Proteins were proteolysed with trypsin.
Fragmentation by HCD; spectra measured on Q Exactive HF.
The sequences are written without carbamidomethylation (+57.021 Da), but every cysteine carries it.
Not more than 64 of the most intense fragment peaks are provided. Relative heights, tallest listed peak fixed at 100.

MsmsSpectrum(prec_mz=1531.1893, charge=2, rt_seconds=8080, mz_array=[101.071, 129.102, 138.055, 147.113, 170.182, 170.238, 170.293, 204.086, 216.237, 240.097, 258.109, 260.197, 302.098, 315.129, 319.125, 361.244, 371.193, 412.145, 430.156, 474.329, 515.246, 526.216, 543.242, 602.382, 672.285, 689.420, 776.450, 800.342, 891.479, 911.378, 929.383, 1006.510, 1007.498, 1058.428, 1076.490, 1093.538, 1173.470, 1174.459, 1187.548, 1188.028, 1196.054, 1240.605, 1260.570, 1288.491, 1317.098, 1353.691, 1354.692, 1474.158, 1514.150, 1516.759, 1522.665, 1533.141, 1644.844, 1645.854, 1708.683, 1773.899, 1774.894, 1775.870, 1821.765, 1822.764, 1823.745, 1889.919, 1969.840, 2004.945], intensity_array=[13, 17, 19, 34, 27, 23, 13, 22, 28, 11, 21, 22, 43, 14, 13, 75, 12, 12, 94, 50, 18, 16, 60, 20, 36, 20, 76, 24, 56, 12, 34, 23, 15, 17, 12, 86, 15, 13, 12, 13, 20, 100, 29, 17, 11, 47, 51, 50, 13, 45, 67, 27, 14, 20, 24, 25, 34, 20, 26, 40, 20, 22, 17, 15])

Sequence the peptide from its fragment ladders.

Charge 2+ and m/z 1531.1893 put the neutral mass of the precursor at 3060.364 Da.

y series, C-terminal residue first, counted from water plus a proton (19.018):
y1 147.113: +128.095 = K
y2 260.197: +113.084 = L/I
y3 361.244: +101.047 = T
y4 474.329: +113.085 = L/I
y5 602.382: +128.053 = Q
y6 689.420: +87.038 = S
y7 776.450: +87.030 = S
y8 891.479: +115.029 = D
y9 1006.510: +115.031 = D
y10 1093.538: +87.028 = S
y11 1240.605: +147.067 = F
y12 1353.691: +113.086 = L/I
y13 1516.759: +163.068 = Y
y14 1644.844: +128.085 = K
y15 1773.899: +129.055 = E
Subtracting the last y ion from MH+: 1287.47 = a stretch of undetermined residues

b series, N-terminal residue first, counted from a proton (1.007):
b? 302.098: +301.091 = possibly D + W (order not shown)
b? 430.156: +128.058 = Q
b? 543.242: +113.086 = L/I
b? 672.285: +129.043 = E
b? 800.342: +128.057 = Q
b? 929.383: +129.041 = E
b? 1058.428: +129.045 = E
b? 1288.491: +230.063 = tentatively D + D
b? 1708.683: +420.192 = a stretch of undetermined residues
b? 1821.765: +113.082 = L/I

Partial sequence: {301.091}QLEQEE{230.063}EKYLFSDDSSQLTLK. L stands for leucine or isoleucine, which have the same mass.

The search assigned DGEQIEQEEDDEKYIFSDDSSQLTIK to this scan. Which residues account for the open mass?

301.091 = DGE (calculated 301.091)
230.063 = DD (calculated 230.054)
The whole peptide comes to 3060.357 Da, against 3060.364 measured.

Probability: 99%
Labelled peaks: 147.11 (y(1)), 260.20 (y(2)), 361.24 (y(3)), 474.33 (y(4)), 602.38 (y(5)), 689.42 (y(6)), 776.45 (y(7)), 891.48 (y(8)), 1006.51 (y(9)), 1093.54 (y(10)), 1240.61 (y(11)), 1353.69 (y(12)), 1516.76 (y(13)), 1644.84 (y(14)), 1773.90 (y(15)), 302.10 (b(3)), 430.16 (b(4)), 543.24 (b(5)), 672.29 (b(6)), 800.34 (b(7)), 929.38 (b(8)), 1058.43 (b(9)), 1288.49 (b(11)), 1708.68 (b(14)), 1821.77 (b(15)), 129.10 (y(1)-H2O), 412.15 (b(4)-H2O), 526.22 (b(5)-NH3), 515.25 (a(5)), 1522.67 (parent-NH3++), 240.10 (EQ-H2O internal), 258.11 (EQ internal), 315.13 (GEQ internal), 371.19 (EQI internal), 101.07 (immonium Q), 1354.69 (y(12) isotope), 1645.85 (y(14) isotope), 1774.89 (y(15) isotope), 1822.76 (b(15) isotope)